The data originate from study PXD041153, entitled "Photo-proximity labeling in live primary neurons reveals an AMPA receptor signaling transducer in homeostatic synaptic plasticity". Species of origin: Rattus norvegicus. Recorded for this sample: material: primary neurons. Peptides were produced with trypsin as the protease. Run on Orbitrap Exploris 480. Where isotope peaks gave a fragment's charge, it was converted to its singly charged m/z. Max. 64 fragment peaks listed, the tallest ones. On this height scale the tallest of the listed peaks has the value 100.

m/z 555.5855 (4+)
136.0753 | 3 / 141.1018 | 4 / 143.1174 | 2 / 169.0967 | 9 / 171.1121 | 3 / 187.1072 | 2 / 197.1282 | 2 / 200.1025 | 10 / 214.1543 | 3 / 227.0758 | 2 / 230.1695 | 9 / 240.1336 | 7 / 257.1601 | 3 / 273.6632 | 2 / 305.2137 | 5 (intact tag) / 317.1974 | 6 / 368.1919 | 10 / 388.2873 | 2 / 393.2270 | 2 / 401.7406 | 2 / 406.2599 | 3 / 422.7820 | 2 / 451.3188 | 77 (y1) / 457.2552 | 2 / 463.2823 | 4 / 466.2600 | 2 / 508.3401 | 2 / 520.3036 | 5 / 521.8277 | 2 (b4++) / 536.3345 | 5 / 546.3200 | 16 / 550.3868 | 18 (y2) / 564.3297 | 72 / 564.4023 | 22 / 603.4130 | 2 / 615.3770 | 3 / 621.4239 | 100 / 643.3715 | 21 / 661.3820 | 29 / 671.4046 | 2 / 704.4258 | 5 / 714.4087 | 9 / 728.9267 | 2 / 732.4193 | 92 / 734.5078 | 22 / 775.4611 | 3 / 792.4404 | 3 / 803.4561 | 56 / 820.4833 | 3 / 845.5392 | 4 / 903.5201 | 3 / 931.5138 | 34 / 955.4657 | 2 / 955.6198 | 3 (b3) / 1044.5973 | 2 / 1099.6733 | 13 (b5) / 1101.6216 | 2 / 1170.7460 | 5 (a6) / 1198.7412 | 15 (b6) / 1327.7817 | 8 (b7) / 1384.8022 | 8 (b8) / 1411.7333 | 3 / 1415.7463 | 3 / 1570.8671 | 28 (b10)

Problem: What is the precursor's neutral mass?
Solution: 2218.313 Da, obtained as 4 × (m/z − 1.00728).

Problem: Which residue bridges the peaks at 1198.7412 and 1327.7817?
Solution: A residue mass of 129.0426, that of glutamate (E), matches the observed gap of 129.0405.

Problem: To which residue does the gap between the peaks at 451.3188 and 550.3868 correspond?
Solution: They sit 99.0680 apart, and that matches valine (V) (residue mass 99.0684).

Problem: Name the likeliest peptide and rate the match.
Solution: (tmtpro)-FK(tmtpro)ASGVEGADVVK(tmtpro) (99%)

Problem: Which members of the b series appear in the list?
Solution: b3, b4, b5, b6, b7, b8 and b10.

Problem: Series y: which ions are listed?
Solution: y1 and y2.